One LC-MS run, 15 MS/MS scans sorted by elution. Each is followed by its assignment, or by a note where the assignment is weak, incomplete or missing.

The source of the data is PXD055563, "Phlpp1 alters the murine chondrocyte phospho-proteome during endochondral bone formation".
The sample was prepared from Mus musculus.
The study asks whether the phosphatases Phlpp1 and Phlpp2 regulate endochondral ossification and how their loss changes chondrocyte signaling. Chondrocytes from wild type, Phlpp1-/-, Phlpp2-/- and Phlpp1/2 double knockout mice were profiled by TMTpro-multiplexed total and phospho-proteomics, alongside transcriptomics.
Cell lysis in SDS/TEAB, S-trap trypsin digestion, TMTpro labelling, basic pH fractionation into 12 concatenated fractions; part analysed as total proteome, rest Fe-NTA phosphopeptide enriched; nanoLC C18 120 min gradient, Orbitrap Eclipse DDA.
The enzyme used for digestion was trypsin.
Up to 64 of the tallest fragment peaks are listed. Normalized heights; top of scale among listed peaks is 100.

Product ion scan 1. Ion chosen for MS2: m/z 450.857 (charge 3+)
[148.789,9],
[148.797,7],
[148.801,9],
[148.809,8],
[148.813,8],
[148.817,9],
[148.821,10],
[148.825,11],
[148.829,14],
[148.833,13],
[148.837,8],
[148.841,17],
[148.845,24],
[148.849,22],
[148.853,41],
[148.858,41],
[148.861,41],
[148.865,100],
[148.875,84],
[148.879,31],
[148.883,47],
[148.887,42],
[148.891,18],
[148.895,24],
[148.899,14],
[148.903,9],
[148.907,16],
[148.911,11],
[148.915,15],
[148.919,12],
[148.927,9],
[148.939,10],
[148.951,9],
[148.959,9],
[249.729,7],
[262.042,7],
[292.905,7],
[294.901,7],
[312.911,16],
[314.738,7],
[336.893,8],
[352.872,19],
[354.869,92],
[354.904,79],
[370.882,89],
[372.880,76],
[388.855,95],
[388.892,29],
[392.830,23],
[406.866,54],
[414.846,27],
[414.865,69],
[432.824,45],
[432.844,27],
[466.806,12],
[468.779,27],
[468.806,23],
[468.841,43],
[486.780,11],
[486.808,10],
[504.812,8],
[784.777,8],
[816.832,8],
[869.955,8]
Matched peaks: none made
Candidates: unidentified

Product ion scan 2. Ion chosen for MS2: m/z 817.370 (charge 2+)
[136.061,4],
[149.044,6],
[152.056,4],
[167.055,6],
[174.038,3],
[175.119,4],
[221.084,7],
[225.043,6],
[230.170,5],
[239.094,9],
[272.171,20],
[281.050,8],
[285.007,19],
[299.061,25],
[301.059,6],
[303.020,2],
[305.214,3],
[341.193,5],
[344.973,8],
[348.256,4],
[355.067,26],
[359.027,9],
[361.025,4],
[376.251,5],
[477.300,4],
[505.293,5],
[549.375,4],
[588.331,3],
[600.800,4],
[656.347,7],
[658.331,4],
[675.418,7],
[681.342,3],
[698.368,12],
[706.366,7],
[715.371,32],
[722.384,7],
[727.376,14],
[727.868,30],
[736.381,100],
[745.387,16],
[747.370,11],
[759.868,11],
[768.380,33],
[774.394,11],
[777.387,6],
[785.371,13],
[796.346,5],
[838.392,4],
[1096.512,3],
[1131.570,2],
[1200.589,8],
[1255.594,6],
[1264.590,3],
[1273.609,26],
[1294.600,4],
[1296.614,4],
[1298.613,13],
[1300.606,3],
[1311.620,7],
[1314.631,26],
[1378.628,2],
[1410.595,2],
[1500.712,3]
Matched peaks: 175.119 = y1+, 272.171 = y2+, 796.346 = y6+, 376.251 = b1+, 505.293 = b2+, 838.392 = b5+, 341.193 = y3-H3PO4+, 698.368 = y6-H3PO4+, 588.331 = b3-CH4SO+, 774.394 = b5-CH4SO+, 1131.570 = b8-CH4SO+, 1264.590 = b9-H3PO4+, 348.256 = a1+, 477.300 = a2+, 768.380 = precursor-H3PO4++, 785.371 = precursor-CH4SO++, 305.214 = whole tag
Candidates: {"[+304.2071]-AEM[+15.9949]ADSNRS[+79.9663]PR": "98%"}
Matched intensity: 21%
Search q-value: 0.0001

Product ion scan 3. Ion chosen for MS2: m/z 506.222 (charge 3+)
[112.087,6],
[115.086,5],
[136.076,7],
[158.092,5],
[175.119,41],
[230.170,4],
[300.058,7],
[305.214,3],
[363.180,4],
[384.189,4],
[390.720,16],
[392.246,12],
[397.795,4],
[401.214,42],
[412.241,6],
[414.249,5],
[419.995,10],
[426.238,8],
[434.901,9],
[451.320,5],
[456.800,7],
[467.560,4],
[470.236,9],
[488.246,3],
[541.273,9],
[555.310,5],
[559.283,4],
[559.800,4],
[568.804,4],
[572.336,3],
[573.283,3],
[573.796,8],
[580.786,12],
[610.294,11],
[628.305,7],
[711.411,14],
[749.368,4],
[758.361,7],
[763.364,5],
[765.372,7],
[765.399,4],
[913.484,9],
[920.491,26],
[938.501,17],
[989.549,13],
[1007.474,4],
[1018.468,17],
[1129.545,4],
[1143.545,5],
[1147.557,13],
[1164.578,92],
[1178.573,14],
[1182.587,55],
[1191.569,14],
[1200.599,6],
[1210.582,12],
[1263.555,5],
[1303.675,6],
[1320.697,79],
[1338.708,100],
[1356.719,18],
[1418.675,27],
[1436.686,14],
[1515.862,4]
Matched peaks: 175.119 = y1+, 401.214 = y3+, 392.246 = b1+, 555.310 = b2+, 711.411 = b3+, 158.092 = y1-NH3+, 384.189 = y3-NH3+, 470.236 = y4-H3PO4+, 541.273 = y5-H3PO4+, 390.720 = b4-H3PO4++, 426.238 = b5-H3PO4++, 1018.468 = b6-H3PO4+, 112.087 = immonium R-NH3, 136.076 = immonium Y, 305.214 = whole tag
Candidates: {"[+304.2071]-SYRS[+79.9663]AS[+79.9663]PER": "99%"}
Matched intensity: 22%

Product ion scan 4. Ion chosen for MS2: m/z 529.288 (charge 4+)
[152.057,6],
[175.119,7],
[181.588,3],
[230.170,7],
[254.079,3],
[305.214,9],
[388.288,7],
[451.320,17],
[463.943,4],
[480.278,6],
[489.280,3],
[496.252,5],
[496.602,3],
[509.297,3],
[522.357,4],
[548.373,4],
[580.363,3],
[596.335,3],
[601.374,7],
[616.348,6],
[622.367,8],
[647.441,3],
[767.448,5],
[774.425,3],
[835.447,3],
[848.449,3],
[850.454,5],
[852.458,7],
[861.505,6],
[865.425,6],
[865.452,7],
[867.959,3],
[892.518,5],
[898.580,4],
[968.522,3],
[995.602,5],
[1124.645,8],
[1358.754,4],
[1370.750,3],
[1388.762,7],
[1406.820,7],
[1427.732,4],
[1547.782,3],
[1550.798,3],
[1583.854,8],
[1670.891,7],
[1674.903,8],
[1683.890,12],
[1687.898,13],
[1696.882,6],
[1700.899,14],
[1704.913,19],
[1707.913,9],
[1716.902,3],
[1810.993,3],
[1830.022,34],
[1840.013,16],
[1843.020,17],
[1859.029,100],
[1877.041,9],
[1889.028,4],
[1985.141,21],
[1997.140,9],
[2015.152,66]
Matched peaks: 451.320 = y1+, 580.363 = y2+, 995.602 = b3+, 1124.645 = b4+, 892.518 = y5-H3PO4+, 305.214 = whole tag
Candidates: {"[+304.2071]-EEK[+304.2071]ESS[+79.9663]REK[+304.2071]": "55%", "[+304.2071]-EEK[+304.2071]ES[+79.9663]SREK[+304.2071]": "35%"}
The fragments leave the site open.

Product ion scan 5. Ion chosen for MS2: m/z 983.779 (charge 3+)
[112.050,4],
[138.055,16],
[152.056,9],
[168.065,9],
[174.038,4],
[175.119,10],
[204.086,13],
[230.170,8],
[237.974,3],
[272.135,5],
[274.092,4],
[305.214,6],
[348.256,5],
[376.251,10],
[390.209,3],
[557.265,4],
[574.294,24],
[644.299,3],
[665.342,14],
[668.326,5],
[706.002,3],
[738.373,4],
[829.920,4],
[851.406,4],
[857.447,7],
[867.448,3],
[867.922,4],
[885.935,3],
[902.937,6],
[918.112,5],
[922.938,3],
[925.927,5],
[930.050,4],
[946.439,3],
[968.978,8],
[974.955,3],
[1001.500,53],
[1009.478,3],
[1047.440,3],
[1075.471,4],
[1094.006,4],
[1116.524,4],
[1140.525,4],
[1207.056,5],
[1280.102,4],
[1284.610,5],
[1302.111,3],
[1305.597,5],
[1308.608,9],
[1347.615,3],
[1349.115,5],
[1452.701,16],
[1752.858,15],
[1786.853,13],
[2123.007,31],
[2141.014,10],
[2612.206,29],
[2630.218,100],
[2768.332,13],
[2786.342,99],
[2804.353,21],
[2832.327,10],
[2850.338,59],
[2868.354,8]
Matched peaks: 175.119 = y1+, 390.209 = y3+, 574.294 = y5+, 857.447 = y8+, 1001.500 = y10+, 1116.524 = y11+, 376.251 = b1+, 665.342 = b4+, 851.406 = b6+, 1009.478 = b8+, 272.135 = y2-NH3+, 557.265 = y5-NH3+, 644.299 = y6-NH3+, 1284.610 = y13-H3PO4+, 1452.701 = y15-H3PO4+, 1094.006 = y22-H3PO4++, 925.927 = b16-H3PO4++, 348.256 = a1+, 305.214 = whole tag
Candidates: {"[+304.2071]-ASSDGEGTM[+15.9949]SRPAS[+79.9663]VDGSPVSPSTNR": "90%"}
Matched intensity: 24%

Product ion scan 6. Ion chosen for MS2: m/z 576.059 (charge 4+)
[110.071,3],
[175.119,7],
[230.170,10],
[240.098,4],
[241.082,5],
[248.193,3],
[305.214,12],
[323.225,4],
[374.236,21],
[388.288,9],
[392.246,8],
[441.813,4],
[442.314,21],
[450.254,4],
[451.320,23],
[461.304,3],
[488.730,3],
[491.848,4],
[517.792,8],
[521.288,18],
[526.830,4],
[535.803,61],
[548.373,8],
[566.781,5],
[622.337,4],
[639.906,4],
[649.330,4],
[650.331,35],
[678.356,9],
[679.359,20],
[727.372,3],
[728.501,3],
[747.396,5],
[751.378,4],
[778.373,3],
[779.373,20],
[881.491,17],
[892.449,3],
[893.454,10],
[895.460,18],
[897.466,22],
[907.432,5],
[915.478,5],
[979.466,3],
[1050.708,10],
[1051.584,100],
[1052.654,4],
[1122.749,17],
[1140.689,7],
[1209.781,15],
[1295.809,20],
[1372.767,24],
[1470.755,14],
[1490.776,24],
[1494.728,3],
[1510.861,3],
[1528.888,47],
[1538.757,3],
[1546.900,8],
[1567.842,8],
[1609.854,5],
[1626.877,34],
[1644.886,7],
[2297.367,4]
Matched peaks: 451.320 = y1+, 442.314 = y2++, 491.848 = y3++, 392.246 = b1+, 521.288 = b2+, 650.331 = b3+, 779.373 = b4+, 907.432 = b5+, 1122.749 = y5-H3PO4+, 1209.781 = y6-H3PO4+, 622.337 = a3+, 751.378 = a4+, 305.214 = whole tag
Candidates: {"[+304.2071]-SEEEQSSAS[+79.9663]VK[+304.2071]K[+304.2071]": "50%", "[+304.2071]-SEEEQS[+79.9663]SASVK[+304.2071]K[+304.2071]": "30%", "[+304.2071]-SEEEQSS[+79.9663]ASVK[+304.2071]K[+304.2071]": "20%"}
The fragments leave the site open.

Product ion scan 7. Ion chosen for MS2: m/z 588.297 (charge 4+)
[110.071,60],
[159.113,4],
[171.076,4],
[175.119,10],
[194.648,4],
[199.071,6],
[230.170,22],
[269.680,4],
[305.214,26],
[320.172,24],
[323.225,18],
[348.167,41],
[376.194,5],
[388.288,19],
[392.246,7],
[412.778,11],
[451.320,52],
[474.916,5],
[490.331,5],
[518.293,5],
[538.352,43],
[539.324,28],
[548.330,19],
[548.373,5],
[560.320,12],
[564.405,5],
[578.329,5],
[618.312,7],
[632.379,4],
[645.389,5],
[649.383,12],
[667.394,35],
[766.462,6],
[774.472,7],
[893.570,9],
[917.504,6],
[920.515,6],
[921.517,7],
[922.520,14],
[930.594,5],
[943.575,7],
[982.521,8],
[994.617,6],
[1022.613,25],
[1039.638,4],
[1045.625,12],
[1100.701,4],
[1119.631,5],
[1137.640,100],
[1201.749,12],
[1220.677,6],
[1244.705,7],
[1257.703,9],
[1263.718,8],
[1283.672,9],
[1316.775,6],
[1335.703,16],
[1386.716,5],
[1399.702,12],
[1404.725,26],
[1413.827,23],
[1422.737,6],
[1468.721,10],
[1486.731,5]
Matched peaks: 451.320 = y1+, 538.352 = y2+, 269.680 = y2++, 667.394 = y3+, 766.462 = y4+, 392.246 = b1+, 412.778 = b2++, 618.312 = b5++, 649.383 = y3-H2O+, 893.570 = b3-H3PO4+, 1022.613 = b4-H3PO4+, 1137.640 = b5-H3PO4+, 1399.702 = b7-H3PO4+, 1486.731 = b8-H3PO4+, 305.214 = whole tag
Candidates: {"[+304.2071]-SK[+304.2071]S[+79.9663]EDM[+15.9949]DSVESK[+304.2071]": "90%", "[+304.2071]-SK[+304.2071]SEDM[+15.9949]DS[+79.9663]VESK[+304.2071]": "5%"}
The fragments leave the site open.
Matched intensity: 39%

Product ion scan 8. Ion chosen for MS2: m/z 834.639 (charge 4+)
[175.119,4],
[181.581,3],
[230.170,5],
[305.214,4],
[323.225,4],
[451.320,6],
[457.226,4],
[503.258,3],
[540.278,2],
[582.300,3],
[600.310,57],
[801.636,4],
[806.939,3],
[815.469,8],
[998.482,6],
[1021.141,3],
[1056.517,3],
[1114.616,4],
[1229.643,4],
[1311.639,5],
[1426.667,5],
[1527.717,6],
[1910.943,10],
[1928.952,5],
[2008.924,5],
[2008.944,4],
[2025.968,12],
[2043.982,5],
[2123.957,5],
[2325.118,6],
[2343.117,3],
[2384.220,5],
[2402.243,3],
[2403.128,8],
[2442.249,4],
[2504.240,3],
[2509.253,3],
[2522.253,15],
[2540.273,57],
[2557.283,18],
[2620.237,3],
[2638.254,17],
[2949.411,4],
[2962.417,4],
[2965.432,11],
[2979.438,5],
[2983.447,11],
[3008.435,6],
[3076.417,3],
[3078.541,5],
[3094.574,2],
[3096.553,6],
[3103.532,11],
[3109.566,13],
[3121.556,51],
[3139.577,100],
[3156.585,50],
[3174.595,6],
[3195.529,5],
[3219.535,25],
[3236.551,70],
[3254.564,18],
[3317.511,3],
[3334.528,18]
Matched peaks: 175.119 = y1+, 503.258 = y5+, 600.310 = y6+, 2008.924 = y19+, 2123.957 = y20+, 457.226 = b5++, 582.300 = y6-H2O+, 1056.517 = y11-H3PO4+, 1527.717 = y16-H3PO4+, 1910.943 = y19-H3PO4+, 2025.968 = y20-H3PO4+, 2325.118 = y23-H3PO4+, 815.469 = b5-H3PO4+, 540.278 = b7-H2O++, 1114.616 = b8-H3PO4+, 1229.643 = b9-H3PO4+, 806.939 = b12-H3PO4++, 2384.220 = b20-H3PO4+, 2638.254 = b22-H3PO4+, 305.214 = whole tag
Candidates: {"[+304.2071]-ARS[+79.9663]VDALDDINRPGSTESGRSS[+79.9663]PPSSGR": "75%", "[+304.2071]-ARS[+79.9663]VDALDDINRPGSTESGRS[+79.9663]SPPSSGR": "5%", "[+304.2071]-ARS[+79.9663]VDALDDINRPGSTES[+79.9663]GRSSPPSSGR": "5%"}
The fragments leave the site open.

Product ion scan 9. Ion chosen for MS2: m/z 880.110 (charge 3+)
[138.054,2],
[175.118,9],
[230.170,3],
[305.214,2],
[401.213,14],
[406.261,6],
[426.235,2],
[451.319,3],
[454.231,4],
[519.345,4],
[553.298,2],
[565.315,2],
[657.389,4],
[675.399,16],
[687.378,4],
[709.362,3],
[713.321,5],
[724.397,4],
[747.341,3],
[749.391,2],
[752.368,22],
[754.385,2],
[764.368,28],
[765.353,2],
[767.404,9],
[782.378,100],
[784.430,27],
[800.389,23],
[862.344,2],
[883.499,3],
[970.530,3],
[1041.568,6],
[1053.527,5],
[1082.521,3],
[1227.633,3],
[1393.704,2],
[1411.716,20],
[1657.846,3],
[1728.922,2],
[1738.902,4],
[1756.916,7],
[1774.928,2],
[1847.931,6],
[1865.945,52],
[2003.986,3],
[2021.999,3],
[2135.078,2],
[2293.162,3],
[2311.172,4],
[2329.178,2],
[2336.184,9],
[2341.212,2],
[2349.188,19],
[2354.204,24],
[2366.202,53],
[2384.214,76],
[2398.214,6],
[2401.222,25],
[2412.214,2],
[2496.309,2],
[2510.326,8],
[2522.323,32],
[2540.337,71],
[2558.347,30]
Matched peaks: 175.118 = y1+, 687.378 = y7+, 784.430 = y8+, 883.499 = y9+, 970.530 = y10+, 1041.568 = y11+, 1227.633 = y13+, 1865.945 = y19+, 406.261 = b1+, 519.345 = b2+, 767.404 = y8-NH3+, 1847.931 = y19-H2O+, 2021.999 = y21-H3PO4+, 2135.078 = y22-H3PO4+, 675.399 = b4-H3PO4+, 565.315 = b8-H3PO4++, 1657.846 = b14-H3PO4+, 1756.916 = b15-H3PO4+, 454.231 = PPTSA internal, 553.298 = PPTSAV internal, 305.214 = whole tag
Candidates: {"[+304.2071]-TLSS[+79.9663]PSNRPSGEASVPPTSAVGR": "85%", "[+304.2071]-TLS[+79.9663]SPSNRPSGEASVPPTSAVGR": "5%"}
The fragments leave the site open.
Matched intensity: 22%
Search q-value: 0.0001

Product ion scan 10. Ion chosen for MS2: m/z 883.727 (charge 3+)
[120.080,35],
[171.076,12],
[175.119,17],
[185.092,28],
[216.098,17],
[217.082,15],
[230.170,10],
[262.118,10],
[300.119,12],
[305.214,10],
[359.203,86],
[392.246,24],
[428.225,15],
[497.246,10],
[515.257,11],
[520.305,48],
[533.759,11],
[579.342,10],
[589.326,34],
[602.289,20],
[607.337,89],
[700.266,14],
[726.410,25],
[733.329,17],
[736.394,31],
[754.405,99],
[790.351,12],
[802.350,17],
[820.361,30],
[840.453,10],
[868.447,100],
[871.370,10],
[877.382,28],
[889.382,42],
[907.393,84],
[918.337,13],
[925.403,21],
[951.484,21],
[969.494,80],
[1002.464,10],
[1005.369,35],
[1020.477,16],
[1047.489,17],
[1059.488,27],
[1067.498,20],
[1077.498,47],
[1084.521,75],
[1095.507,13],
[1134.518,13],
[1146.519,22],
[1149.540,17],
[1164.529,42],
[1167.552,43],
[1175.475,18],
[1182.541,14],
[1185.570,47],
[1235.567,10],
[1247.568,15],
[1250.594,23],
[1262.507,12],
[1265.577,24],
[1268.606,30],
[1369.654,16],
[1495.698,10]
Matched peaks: 175.119 = y1+, 359.203 = y3+, 700.266 = y6+, 918.337 = y8+, 1005.369 = y9+, 1175.475 = y11+, 1262.507 = y12+, 392.246 = b1+, 520.305 = b2+, 607.337 = b3+, 754.405 = b4+, 868.447 = b5+, 969.494 = b6+, 1084.521 = b7+, 1185.570 = b8+, 428.225 = y4-H3PO4+, 515.257 = y5-H3PO4+, 602.289 = y6-H3PO4+, 733.329 = y7-H3PO4+, 820.361 = y8-H3PO4+, 907.393 = y9-H3PO4+, 1020.477 = y10-H3PO4+, 1077.498 = y11-H3PO4+, 1164.529 = y12-H3PO4+, 1265.577 = y13-H3PO4+, 589.326 = b3-H2O+, 736.394 = b4-H2O+, 951.484 = b6-H2O+, 1067.498 = b7-NH3+, 1167.552 = b8-H2O+, 1268.606 = b9-H2O+, 1369.654 = b10-H2O+, 579.342 = a3+, 726.410 = a4+, 840.453 = a5+, 185.092 = PS internal, 216.098 = QS internal, 217.082 = TD internal, 262.118 = FN internal, 120.080 = immonium F, 305.214 = whole tag
Candidates: {"[+304.2071]-SQSFNTDTTTSGISSMSSS[+79.9663]PSR": "98%"}
Matched intensity: 79%

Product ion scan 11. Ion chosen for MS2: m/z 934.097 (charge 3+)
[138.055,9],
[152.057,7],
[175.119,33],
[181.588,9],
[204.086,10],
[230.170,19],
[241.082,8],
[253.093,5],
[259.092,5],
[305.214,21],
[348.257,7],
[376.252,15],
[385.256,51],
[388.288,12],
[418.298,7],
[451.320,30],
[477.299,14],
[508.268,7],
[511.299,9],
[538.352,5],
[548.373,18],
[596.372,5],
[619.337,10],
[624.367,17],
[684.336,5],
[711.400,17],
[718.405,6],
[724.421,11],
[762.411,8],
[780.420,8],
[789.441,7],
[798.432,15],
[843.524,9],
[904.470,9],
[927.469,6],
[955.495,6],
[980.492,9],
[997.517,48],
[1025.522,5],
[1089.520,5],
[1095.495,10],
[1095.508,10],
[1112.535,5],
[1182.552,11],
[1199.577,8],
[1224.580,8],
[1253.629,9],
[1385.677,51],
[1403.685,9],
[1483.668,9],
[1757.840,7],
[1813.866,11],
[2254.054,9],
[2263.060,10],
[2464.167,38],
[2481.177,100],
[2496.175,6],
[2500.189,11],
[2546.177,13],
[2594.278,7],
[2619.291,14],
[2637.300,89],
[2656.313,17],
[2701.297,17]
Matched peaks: 175.119 = y1+, 385.256 = y3+, 1095.495 = y10+, 376.252 = b1+, 477.299 = b2+, 624.367 = b3+, 711.400 = b4+, 798.432 = b5+, 1089.520 = b8+, 511.299 = y5-H3PO4+, 724.421 = y7-H3PO4+, 997.517 = y10-H3PO4+, 1112.535 = y11-H3PO4+, 1199.577 = y12-H3PO4+, 1385.677 = y14-H3PO4+, 1757.840 = y18-H3PO4+, 780.420 = b5-H2O+, 1025.522 = b8-CH4SO+, 1253.629 = b10-CH4SO+, 348.257 = a1+, 596.372 = a3+, 305.214 = whole tag
Candidates: {"[+304.2071]-ATFSSM[+15.9949]SGLDSVSDSGEGRGS[+79.9663]PLR": "99%"}
Matched intensity: 38%

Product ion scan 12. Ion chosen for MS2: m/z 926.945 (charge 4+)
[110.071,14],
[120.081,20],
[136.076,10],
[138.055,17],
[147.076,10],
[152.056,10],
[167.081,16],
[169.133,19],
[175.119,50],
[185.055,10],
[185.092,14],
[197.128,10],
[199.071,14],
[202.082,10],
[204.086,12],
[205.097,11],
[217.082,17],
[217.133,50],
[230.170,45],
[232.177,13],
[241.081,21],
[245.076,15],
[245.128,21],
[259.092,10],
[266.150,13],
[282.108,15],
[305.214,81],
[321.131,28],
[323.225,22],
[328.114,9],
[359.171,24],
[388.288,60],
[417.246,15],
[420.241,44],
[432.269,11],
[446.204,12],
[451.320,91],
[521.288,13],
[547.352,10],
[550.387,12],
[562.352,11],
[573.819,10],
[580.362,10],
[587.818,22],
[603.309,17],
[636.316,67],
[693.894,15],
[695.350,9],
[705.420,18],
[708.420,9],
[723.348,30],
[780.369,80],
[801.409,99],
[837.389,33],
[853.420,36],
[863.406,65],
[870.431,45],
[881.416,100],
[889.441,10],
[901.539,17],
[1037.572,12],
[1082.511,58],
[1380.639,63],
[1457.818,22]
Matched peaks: 175.119 = y1+, 417.246 = y3+, 603.309 = y5+, 801.409 = y7+, 420.241 = b1+, 521.288 = b2+, 636.316 = b3+, 723.348 = b4+, 780.369 = b5+, 881.416 = b6+, 870.431 = y8-H3PO4+, 1082.511 = y10-H3PO4+, 1380.639 = y13-H3PO4+, 863.406 = b6-H2O+, 695.350 = a4+, 853.420 = a6+, 167.081 = SP-H2O internal, 169.133 = PV-CO internal, 185.092 = SP internal, 197.128 = PV internal, 199.071 = TD-H2O internal, 202.082 = NS internal, 217.082 = TD internal, 217.133 = PF-CO internal, 245.128 = PF internal, 359.171 = PFN internal, 446.204 = PFNS internal, 547.352 = NK[+304.2071] internal, 705.420 = SANK[+304.2071] internal, 901.539 = PVSANK[+304.2071] internal, 120.081 = immonium F, 305.214 = whole tag
Candidates: {"[+304.2071]-DTDSGTPFNSPVSANK[+304.2071]PSNPDS[+79.9663]PTGEIER": "90%"}
Matched intensity: 65%

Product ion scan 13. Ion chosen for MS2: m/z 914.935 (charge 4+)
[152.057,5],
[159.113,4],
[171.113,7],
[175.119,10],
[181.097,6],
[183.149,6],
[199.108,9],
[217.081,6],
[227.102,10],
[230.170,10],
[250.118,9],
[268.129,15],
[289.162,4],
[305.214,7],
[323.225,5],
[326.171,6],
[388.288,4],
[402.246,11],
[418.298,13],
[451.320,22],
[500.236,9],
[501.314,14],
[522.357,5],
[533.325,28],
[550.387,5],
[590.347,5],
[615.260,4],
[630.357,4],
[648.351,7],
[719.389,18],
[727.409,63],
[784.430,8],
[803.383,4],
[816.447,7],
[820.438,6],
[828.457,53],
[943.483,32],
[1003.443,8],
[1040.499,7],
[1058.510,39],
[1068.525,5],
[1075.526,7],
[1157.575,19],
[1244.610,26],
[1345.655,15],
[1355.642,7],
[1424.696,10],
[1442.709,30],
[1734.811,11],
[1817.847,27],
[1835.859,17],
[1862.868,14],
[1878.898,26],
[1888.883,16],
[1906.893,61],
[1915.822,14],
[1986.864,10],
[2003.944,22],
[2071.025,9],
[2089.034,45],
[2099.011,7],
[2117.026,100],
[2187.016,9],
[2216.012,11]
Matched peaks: 175.119 = y1+, 289.162 = y2+, 402.246 = y3+, 501.314 = y4+, 630.357 = y5+, 727.409 = y6+, 828.457 = y7+, 943.483 = y8+, 1058.510 = y9+, 1157.575 = y10+, 1244.610 = y11+, 1345.655 = y12+, 1442.709 = y13+, 418.298 = b1+, 533.325 = b2+, 590.347 = b3+, 719.389 = b4+, 820.438 = b5+, 1040.499 = y9-H2O+, 1424.696 = y13-H2O+, 1075.526 = b8-H3PO4+, 803.383 = b13-H3PO4++, 1734.811 = b14-H3PO4+, 1835.859 = b15-H3PO4+, 1915.822 = b15-H2O+, 1906.893 = b16-H3PO4+, 1986.864 = b16-H2O+, 2003.944 = b17-H3PO4+, 2117.026 = b18-H3PO4+, 171.113 = PT-CO internal, 181.097 = PT-H2O internal, 199.108 = PT internal, 217.081 = SE internal, 227.102 = PE internal, 326.171 = PEV internal, 500.236 = PTSVD internal, 615.260 = PTSVDD internal, 305.214 = whole tag
Candidates: {"[+304.2071]-LDGETAS[+79.9663]DSESRAETAPLPTSVDDTPEVLNR": "60%", "[+304.2071]-LDGETASDS[+79.9663]ESRAETAPLPTSVDDTPEVLNR": "20%", "[+304.2071]-LDGETASDSES[+79.9663]RAETAPLPTSVDDTPEVLNR": "15%", "[+304.2071]-LDGET[+79.9663]ASDSESRAETAPLPTSVDDTPEVLNR": "5%"}
The fragments leave the site open.

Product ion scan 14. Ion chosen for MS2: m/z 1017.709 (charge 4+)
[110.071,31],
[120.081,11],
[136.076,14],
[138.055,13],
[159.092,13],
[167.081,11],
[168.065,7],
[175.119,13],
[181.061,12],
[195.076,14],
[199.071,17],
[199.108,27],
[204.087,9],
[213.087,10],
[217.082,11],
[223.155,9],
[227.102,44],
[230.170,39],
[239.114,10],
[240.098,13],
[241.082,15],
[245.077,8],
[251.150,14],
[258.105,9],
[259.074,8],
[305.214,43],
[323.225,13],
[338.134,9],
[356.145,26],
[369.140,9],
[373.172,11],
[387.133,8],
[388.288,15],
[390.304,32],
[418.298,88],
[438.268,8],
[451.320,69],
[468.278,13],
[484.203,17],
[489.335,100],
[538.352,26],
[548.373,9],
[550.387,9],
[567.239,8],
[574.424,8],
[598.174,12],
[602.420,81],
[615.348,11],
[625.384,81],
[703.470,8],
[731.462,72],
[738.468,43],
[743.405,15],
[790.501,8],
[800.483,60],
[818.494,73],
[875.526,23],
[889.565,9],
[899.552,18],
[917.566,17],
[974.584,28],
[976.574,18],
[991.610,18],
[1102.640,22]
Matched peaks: 451.320 = y1+, 538.352 = y2+, 625.384 = y3+, 738.468 = y4+, 875.526 = y5+, 438.268 = y5++, 976.574 = y6+, 418.298 = b1+, 489.335 = b2+, 602.420 = b3+, 731.462 = b4+, 818.494 = b5+, 917.566 = b6+, 974.584 = b7+, 1102.640 = b8+, 800.483 = b5-H2O+, 899.552 = b6-H2O+, 390.304 = a1+, 574.424 = a3+, 703.470 = a4+, 790.501 = a5+, 889.565 = a6+, 199.071 = ES-H2O internal, 199.108 = PE-CO internal, 217.082 = ES internal, 223.155 = HL-CO internal, 227.102 = PE internal, 239.114 = TH internal, 251.150 = HL internal, 338.134 = PEE-H2O internal, 356.145 = PEE internal, 373.172 = ESVG internal, 484.203 = QPEE internal, 110.071 = immonium H, 159.092 = immonium W, 305.214 = whole tag
Candidates: {"[+304.2071]-IALESVGQPEEQM[+15.9949]ESGNC[+57.0215]S[+79.9663]GGDDDWTHLSSK[+304.2071]": "45%", "[+304.2071]-IALESVGQPEEQM[+15.9949]ES[+79.9663]GNC[+57.0215]SGGDDDWTHLSSK[+304.2071]": "45%"}
The fragments leave the site open.

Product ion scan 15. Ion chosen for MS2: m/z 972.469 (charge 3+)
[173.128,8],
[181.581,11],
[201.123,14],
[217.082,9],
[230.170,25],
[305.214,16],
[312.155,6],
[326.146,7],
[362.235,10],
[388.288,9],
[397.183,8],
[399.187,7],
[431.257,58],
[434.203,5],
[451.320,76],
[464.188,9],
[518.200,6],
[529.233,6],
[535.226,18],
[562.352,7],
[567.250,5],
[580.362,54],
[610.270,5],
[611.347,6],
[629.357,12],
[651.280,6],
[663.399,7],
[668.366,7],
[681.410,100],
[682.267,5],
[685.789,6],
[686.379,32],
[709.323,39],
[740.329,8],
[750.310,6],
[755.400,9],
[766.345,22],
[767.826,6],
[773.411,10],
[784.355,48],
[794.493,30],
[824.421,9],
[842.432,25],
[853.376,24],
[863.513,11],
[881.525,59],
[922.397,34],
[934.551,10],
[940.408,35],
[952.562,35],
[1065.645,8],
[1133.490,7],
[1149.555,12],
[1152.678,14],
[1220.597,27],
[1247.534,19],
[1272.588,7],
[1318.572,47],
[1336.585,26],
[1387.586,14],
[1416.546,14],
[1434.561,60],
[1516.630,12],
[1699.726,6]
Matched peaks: 451.320 = y1+, 580.362 = y2+, 681.410 = y3+, 794.493 = y4+, 881.525 = y5+, 952.562 = y6+, 1065.645 = y7+, 1152.678 = y8+, 362.235 = b1+, 529.233 = b2+, 784.355 = b5+, 1434.561 = b11+, 562.352 = y2-H2O+, 663.399 = y3-H2O+, 863.513 = y5-H2O+, 934.551 = y6-H2O+, 431.257 = b2-H3PO4+, 629.357 = b4-H3PO4+, 709.323 = b4-H2O+, 686.379 = b5-H3PO4+, 766.345 = b5-H2O+, 773.411 = b6-H3PO4+, 853.376 = b6-H2O+, 940.408 = b7-H3PO4+, 1336.585 = b11-H3PO4+, 1416.546 = b11-H2O+, 173.128 = LS-CO internal, 201.123 = LS internal, 217.082 = SE internal, 326.146 = PNN internal, 397.183 = PNNA internal, 305.214 = whole tag
Candidates: {"[+304.2071]-GS[+79.9663]PTGSS[+79.9663]PNNASELSLASLTEK[+304.2071]": "98%"}
Matched intensity: 69%
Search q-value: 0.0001